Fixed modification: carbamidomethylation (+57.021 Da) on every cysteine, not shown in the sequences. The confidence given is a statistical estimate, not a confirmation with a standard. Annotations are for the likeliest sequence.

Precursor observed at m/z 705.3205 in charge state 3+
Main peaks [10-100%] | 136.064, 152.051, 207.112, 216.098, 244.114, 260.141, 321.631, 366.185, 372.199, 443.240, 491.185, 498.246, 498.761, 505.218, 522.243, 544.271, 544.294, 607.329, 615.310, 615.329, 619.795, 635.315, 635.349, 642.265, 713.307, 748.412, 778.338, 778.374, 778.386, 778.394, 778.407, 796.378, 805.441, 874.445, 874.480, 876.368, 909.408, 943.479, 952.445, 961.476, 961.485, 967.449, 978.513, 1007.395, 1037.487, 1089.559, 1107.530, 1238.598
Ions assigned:
642.265 → y5
321.631 → y5++
713.307 → y6
876.368 → y7
1007.395 → y8
522.243 → b5
635.315 → b6
748.412 → b7
805.441 → b8
1238.598 → b12
619.795 → b12++
372.199 → y3-H3PO4
443.240 → y4-H3PO4
544.294 → y5-H3PO4
615.329 → y6-H3PO4
778.386 → y7-H3PO4
909.408 → y8-H3PO4
1037.487 → y9-H3PO4
505.218 → b5-NH3
874.445 → b9-H2O
961.485 → b10-H2O
1089.559 → b11-H2O
778.374 → b15-H2O++
607.329 → a6
216.098 → internal-SQ
Likeliest peptide: AANHQIIGSSQMYATAQS[Phospho]R [almost certain]
Theoretical neutral mass: 2112.9412 Da | Precursor mass error: -0.7 ppm | Matched intensity: 66% | Cleavages seen: 8 of 18 | From protein: UPF0339 protein YegP (yegP, Q8X7I0) | Location: 72-90 | Organism: Escherichia coli | Observed mass: 2112.940 Da | Order not shown by the fragments: A1-Q5, S9-Q11, T15-R19

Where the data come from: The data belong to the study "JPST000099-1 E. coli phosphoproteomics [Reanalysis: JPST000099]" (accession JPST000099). Sample species: Escherichia coli. Sample details: extract: phosphopeptide enrichment. The proteins had been digested by trypsin. Mass spectrometer: TripleTOF 5600.